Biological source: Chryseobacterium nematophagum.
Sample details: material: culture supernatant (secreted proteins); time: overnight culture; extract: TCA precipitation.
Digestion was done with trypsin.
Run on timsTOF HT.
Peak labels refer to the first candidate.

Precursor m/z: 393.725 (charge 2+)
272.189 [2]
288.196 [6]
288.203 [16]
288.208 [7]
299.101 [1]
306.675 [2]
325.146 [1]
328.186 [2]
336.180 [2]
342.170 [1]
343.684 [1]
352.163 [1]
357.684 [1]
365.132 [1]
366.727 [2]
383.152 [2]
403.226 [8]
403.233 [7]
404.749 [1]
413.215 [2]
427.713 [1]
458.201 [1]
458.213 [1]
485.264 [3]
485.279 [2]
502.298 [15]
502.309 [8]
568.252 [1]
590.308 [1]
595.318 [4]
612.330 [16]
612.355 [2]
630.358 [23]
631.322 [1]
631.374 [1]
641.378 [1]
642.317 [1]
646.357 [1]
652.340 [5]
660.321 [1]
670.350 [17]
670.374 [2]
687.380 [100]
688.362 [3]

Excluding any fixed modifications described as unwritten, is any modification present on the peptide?
Nope.

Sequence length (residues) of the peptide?
Residue count: 7.

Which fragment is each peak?
288.20 (y2 +LR), 403.23 (y3 +D), 502.30 (y4 +V), 630.36 (y5 +Q), 687.38 (y6 +G), 612.33 (b6), 306.68 (y5-H2O++), 670.35 (y6-NH3), 328.19 (int(VDL))

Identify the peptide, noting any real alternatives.
VGQVDLR (confidence 0.99)

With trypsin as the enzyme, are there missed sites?
Missed sites: 0.